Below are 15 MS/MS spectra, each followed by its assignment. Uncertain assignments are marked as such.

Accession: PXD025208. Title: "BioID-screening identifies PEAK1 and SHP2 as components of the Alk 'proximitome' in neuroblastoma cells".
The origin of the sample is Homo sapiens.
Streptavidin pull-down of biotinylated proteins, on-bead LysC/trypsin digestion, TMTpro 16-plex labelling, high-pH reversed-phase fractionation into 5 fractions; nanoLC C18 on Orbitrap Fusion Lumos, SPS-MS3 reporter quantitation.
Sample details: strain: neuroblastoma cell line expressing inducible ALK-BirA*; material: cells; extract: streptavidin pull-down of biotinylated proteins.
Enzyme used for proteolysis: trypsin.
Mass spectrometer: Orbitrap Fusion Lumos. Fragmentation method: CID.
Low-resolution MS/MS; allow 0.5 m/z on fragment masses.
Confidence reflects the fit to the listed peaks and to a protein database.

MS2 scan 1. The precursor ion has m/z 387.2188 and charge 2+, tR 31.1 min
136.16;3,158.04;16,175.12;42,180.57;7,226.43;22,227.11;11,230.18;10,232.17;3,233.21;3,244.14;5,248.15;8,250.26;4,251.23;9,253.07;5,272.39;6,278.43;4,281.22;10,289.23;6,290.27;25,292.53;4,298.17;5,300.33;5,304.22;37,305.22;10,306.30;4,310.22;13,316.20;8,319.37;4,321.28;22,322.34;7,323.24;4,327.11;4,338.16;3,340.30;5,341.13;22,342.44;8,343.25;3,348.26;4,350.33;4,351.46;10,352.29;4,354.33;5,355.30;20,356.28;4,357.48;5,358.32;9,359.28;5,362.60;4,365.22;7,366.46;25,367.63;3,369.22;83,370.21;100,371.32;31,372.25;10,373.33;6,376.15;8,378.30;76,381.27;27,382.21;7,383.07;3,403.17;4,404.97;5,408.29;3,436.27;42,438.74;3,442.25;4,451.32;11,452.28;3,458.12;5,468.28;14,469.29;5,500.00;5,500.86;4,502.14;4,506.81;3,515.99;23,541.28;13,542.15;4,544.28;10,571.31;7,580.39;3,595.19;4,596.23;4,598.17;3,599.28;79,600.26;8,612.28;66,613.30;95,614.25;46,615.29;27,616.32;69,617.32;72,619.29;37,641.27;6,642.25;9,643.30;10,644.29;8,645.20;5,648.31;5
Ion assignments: no assignments
Peptide: unassigned

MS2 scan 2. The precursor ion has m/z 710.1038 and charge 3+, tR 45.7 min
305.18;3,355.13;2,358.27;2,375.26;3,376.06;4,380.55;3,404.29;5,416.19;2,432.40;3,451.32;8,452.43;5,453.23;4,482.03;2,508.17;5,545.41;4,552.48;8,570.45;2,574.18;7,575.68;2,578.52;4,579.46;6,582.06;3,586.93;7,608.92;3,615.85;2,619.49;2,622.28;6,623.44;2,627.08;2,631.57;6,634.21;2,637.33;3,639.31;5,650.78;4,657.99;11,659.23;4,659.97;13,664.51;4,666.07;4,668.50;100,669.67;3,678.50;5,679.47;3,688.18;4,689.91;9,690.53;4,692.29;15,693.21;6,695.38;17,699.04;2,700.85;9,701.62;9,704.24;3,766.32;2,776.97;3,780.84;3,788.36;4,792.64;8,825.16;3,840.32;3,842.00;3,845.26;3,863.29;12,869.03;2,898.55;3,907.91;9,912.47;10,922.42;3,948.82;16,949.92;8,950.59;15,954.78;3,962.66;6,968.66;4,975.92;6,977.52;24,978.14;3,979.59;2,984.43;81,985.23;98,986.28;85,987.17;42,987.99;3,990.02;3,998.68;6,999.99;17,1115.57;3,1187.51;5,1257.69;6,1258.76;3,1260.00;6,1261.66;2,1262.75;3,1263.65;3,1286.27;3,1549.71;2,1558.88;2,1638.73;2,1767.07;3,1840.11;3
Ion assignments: no assignments
Peptide: no peptide assigned

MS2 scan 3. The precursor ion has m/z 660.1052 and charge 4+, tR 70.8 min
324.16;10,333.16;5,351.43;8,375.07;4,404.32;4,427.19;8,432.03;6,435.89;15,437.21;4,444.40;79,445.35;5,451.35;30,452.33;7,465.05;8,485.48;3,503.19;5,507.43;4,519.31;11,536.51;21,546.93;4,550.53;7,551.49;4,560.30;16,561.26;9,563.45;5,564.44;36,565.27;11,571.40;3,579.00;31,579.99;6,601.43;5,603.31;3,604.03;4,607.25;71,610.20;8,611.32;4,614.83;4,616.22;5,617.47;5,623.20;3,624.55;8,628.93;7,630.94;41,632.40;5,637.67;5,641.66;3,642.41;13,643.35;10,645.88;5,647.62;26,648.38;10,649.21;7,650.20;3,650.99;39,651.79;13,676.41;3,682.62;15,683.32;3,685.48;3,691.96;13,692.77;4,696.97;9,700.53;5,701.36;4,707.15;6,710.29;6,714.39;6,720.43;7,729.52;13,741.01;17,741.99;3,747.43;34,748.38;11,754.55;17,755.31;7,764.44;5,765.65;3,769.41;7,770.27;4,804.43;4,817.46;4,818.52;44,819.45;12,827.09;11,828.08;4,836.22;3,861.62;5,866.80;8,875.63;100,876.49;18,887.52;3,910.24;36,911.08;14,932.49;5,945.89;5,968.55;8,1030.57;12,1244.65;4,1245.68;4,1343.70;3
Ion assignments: no assignments
Peptide: unidentified

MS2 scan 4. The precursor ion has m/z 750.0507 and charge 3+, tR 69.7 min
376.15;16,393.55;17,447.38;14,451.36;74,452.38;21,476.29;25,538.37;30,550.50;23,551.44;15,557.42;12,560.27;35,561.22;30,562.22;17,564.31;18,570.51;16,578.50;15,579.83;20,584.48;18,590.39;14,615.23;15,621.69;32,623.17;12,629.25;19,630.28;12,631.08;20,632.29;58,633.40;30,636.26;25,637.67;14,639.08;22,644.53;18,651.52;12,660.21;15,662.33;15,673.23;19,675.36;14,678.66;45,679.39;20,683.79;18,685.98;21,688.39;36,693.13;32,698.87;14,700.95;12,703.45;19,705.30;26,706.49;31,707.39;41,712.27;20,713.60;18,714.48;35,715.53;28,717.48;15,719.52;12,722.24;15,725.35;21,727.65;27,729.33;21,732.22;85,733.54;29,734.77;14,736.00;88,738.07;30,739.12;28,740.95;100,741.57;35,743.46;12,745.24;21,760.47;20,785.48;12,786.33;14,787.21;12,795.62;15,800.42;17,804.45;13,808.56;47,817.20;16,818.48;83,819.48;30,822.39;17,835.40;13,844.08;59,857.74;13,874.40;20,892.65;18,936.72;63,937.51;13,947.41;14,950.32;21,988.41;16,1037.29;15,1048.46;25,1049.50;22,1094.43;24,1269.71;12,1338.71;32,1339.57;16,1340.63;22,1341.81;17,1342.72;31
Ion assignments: no assignments
Peptide: unknown

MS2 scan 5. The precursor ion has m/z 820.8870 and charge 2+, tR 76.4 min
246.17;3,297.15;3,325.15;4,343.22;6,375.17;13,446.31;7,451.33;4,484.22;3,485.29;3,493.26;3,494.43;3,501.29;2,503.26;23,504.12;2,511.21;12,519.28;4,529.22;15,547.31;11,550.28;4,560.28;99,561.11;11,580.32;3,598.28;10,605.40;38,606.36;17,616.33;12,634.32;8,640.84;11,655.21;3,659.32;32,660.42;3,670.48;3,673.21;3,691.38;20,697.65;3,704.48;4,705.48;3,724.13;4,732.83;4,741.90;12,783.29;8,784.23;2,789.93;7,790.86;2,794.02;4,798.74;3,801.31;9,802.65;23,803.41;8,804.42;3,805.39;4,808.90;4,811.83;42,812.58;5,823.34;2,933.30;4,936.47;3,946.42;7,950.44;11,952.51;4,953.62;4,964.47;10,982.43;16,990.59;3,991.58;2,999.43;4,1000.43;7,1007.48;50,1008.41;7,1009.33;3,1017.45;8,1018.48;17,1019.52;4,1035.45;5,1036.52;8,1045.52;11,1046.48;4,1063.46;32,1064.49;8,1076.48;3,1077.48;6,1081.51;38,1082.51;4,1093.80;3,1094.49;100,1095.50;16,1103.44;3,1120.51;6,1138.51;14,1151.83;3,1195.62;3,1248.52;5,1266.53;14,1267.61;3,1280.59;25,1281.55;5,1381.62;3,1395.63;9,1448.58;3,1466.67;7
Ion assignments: no assignments
Peptide: unidentified

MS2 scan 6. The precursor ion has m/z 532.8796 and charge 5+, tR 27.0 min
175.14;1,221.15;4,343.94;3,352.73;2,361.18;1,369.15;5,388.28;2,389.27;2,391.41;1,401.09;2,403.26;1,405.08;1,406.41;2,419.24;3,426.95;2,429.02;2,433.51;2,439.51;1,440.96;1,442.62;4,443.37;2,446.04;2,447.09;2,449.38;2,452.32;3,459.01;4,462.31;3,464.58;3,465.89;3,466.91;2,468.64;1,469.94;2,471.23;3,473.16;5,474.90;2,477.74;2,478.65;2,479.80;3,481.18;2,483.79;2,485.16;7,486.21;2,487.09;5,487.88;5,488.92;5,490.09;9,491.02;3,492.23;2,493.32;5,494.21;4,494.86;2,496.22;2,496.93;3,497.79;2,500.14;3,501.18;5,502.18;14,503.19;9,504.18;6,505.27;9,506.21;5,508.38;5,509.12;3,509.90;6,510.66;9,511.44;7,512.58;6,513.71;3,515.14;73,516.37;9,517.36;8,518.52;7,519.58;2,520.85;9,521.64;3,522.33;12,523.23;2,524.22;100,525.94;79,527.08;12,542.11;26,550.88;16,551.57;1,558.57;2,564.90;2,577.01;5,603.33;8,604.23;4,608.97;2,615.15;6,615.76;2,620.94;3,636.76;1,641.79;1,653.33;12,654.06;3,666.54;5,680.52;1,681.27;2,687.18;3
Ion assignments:
388.28	y3
502.18	y4
603.33	y5
490.09	b4++
653.33	b13+++
604.23	y5 isotope
Peptide: [+304.2071]-K[+304.2071]PGSHTHSASEDNTTNNVR
ID confidence: 45%
Lower-ranked matches: something unlisted (confidence 55%)

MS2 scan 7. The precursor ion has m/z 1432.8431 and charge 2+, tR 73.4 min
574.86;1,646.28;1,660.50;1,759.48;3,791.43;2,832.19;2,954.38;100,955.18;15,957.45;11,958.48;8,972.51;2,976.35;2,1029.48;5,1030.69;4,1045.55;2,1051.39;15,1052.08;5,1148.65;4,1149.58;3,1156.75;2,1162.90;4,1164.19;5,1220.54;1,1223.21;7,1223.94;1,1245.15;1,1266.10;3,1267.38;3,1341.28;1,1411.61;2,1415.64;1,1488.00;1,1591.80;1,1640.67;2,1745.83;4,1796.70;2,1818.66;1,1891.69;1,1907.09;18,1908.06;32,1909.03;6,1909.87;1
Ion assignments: no assignments
Peptide: no reliable match

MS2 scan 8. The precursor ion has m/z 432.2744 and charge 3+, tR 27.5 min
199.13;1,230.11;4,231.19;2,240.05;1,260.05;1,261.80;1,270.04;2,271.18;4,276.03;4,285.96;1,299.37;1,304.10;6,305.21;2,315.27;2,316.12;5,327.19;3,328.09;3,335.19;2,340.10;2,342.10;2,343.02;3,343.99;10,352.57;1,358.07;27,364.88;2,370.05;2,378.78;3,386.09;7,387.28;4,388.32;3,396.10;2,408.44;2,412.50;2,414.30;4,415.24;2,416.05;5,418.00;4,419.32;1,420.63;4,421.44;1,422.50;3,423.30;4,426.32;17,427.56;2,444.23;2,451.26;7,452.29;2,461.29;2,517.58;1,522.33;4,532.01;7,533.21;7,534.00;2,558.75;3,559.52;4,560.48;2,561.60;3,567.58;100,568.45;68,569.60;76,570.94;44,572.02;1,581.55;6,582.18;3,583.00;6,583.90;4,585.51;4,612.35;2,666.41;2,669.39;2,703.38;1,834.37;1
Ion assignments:
451.26	y1
522.33	y2
666.41	y4
418.00	y6++
343.99	b4++
426.32	precursor-H2O+++
452.29	y1 isotope
Peptide: [+304.2071]-RPAGSAK[+304.2071]
ID confidence: 75%
Lower-ranked matches: something unlisted (confidence 25%)

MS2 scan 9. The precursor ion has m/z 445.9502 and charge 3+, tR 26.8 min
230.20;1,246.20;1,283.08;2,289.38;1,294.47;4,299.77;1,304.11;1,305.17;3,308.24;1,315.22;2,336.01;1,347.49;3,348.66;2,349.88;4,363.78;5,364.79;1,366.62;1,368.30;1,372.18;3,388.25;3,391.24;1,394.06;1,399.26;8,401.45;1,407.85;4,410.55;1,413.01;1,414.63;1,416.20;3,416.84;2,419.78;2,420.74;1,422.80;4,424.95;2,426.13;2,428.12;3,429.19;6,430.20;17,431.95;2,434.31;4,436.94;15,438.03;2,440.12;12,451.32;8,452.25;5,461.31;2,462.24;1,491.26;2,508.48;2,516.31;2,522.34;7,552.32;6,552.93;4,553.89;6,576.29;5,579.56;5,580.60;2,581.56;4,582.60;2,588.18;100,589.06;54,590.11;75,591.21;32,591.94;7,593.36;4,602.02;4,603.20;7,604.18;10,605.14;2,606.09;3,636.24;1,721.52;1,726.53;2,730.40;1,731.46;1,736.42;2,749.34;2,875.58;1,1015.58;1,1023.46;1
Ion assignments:
451.32	y1
522.34	y2
593.36	y3
372.18	b4++
407.85	b5++
430.20	y6-NH3++
440.12	precursor-H2O+++
Peptide: [+304.2071]-RPGQAAK[+304.2071]
ID confidence: 60%
Lower-ranked matches: something unlisted (confidence 40%)

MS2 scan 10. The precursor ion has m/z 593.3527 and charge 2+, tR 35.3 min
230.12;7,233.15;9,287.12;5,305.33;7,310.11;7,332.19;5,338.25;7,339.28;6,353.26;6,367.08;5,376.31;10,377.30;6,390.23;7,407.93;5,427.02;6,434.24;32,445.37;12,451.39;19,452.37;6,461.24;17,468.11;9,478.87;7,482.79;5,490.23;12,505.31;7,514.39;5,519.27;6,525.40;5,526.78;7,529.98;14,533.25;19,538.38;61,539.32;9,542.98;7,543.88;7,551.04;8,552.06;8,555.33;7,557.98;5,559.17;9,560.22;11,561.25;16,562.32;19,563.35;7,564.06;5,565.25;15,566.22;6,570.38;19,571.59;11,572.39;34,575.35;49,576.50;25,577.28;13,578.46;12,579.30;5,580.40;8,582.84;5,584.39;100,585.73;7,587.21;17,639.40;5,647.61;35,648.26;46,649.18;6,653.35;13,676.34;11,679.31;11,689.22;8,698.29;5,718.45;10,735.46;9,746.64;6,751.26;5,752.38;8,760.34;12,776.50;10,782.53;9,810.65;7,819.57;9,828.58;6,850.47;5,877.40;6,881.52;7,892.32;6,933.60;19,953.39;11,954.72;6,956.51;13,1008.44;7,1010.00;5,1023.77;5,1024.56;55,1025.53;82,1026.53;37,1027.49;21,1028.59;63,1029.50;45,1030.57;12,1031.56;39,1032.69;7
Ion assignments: no assignments
Peptide: no peptide assigned

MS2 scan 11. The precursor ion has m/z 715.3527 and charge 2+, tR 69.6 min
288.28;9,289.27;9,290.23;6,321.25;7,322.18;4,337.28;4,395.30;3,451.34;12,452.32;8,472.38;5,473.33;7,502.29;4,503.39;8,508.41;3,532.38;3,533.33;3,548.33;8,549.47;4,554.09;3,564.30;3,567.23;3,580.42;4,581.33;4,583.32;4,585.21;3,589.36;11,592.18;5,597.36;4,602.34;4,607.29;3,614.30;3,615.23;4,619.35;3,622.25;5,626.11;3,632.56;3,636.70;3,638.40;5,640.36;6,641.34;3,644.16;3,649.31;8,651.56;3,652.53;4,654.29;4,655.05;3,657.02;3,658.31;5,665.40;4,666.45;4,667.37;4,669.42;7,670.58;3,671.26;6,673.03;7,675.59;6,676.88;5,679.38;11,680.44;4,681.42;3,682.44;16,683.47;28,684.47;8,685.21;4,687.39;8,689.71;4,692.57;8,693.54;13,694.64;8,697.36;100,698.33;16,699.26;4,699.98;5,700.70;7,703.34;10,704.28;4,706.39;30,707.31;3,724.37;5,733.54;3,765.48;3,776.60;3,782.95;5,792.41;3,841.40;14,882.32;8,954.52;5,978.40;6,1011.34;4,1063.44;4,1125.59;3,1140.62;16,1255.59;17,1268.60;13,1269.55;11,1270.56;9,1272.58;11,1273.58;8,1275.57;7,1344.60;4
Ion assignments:
589.36	y5
978.40	y8
452.32	b1
583.32	b2
841.40	b4
954.52	b5
1140.62	b7
1255.59	b8
706.39	precursor-H2O++
Peptide: [+304.2071]-FMEELGEDR
ID confidence: 70%
Lower-ranked matches: something unlisted (confidence 30%)

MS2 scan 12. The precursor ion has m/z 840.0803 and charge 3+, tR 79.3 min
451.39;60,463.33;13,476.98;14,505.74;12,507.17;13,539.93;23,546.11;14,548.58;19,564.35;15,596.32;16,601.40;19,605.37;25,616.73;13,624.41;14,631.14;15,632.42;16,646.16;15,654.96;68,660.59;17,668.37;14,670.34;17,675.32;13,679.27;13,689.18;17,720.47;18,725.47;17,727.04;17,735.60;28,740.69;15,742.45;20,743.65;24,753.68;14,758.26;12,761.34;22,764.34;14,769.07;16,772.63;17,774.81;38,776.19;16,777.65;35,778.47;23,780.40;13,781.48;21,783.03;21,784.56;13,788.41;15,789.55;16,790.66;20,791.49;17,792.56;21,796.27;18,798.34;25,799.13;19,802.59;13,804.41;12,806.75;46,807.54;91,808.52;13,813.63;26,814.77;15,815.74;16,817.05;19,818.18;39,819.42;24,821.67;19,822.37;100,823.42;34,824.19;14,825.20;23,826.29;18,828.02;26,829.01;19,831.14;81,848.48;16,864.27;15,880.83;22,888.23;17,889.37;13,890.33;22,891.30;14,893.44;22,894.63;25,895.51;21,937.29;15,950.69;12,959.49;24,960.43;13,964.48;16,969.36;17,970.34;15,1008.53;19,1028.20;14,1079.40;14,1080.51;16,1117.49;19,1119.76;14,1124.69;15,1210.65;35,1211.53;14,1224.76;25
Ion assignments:
601.40	y5
893.44	y7
964.48	y8
1079.40	y9
1210.65	y10
654.96	b9++
720.47	b10++
777.65	b11++
813.63	b12++
959.49	b14++
1211.53	y10 isotope
Peptide: [+304.2071]-FFDHSGTLVMDAYEPEISR
ID confidence: 25%
Lower-ranked matches: something unlisted (confidence 75%)

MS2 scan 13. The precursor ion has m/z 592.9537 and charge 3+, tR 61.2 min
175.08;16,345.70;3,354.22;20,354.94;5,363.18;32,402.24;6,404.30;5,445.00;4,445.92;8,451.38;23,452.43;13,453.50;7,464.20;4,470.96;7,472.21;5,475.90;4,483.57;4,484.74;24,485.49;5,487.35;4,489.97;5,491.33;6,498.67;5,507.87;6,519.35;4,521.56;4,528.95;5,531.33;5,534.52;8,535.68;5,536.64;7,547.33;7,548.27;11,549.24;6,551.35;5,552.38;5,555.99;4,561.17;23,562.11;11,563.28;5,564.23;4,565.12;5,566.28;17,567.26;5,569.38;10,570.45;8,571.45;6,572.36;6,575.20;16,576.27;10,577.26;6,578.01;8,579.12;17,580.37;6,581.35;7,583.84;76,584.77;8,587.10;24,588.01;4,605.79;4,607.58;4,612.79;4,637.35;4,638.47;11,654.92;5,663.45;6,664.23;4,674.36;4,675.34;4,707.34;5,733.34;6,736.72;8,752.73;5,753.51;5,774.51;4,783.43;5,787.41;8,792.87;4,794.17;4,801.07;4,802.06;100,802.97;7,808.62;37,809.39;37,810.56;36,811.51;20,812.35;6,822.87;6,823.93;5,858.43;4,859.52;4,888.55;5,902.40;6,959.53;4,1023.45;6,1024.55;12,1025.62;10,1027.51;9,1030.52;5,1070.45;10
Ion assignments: no assignments
Peptide: not identified

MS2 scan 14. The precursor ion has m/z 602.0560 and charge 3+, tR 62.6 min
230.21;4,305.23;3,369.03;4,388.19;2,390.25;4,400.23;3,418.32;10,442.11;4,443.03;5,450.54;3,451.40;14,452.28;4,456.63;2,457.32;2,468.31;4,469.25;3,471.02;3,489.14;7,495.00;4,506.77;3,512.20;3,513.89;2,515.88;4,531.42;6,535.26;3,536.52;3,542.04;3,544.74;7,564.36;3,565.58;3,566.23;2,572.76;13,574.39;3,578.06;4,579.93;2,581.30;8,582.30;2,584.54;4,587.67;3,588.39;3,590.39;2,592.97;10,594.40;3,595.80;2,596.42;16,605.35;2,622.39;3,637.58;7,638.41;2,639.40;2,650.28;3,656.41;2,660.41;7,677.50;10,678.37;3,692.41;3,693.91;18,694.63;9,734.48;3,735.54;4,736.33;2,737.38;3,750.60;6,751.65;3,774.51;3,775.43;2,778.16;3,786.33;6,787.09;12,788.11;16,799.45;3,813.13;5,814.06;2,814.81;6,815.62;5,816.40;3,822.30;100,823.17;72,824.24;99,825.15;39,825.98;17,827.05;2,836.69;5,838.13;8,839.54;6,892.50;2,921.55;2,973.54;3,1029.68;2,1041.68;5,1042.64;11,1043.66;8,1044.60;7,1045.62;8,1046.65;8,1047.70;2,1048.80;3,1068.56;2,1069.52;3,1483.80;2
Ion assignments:
451.40	y1
572.76	y4++
637.58	y5++
693.91	y6++
418.32	b1
531.42	b2
660.41	b3
774.51	b4
921.55	b5
677.50	b6++
596.42	precursor-H2O+++
452.28	y1 isotope
Peptide: [+304.2071]-IIENFK[+304.2071]K[+304.2071]
ID confidence: 90%
Mods: a TMTpro tag on the N-terminus, a TMTpro tag on K6 and a TMTpro tag on K7; Elemental formula: C66[13C]21H145N13[15N]6O20; Backbone bonds with an ion: 6 of 6; Residues the ladder does not order: none

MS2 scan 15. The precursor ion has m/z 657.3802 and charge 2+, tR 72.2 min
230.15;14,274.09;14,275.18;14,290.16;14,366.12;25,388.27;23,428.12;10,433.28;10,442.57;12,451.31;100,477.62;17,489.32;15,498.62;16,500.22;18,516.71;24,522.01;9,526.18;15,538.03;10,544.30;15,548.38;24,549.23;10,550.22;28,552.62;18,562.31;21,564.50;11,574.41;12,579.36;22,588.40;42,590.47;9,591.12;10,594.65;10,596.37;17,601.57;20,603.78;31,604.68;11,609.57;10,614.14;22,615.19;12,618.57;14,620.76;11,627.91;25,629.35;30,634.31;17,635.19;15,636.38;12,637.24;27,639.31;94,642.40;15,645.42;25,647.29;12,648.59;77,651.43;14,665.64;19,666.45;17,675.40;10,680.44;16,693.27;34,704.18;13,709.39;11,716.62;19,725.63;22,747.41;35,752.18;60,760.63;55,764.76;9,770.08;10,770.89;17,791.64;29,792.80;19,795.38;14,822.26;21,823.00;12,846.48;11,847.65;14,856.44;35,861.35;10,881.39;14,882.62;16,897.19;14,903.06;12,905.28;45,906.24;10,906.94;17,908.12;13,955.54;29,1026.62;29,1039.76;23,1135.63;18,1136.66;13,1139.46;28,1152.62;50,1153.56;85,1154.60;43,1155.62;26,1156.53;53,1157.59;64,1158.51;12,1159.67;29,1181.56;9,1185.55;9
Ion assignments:
752.18	y6
881.39	y7
433.28	b1
562.31	b2
709.39	b3
856.44	b4
955.54	b5
1026.62	b6
544.30	b2-H2O
648.59	precursor-H2O++
Peptide: [+304.2071]-QEFFVALR
ID confidence: 80%
Lower-ranked matches: something unlisted (confidence 20%)